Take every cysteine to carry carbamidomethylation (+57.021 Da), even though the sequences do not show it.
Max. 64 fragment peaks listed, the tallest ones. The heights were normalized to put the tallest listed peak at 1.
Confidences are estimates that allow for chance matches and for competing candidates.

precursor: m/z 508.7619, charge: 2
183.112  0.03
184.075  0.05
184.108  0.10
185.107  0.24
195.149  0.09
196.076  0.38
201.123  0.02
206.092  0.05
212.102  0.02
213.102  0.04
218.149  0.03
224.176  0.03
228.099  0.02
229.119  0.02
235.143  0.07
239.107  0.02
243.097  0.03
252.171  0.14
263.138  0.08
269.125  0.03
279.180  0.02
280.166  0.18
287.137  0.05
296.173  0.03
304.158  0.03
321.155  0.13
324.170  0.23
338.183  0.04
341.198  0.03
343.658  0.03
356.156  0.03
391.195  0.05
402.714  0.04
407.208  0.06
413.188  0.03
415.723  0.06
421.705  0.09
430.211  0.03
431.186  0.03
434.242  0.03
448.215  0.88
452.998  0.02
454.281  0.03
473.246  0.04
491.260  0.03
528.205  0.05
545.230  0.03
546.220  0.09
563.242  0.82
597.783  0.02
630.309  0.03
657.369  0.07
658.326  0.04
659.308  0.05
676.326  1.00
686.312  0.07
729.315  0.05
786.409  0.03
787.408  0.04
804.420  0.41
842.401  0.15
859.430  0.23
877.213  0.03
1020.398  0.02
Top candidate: (+26)-WKIDGSER
Confidence: fair, 80%
Runners-up: another sequence or form - speculative, 20%
Measured neutral mass: 1015.509 Da
Peak assignments: a1 185.11, internal ID-CO 201.12, b1 213.10, internal ID 229.12, y2-NH3 287.14, y2 304.16, b2-NH3 324.17, b2 341.20, y3 391.20, y7++ 402.71, b7-NH3++ 413.19, b7++ 421.71, y4-NH3 431.19, y4 448.22, b3 454.28, y5-H2O 545.23, y5-NH3 546.22, y5 563.24, y6 676.33, y7-H2O 786.41, y7 804.42, b7 842.40

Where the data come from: Protein cleavage by trypsin. Instrument = Q Exactive; fragmentation = HCD.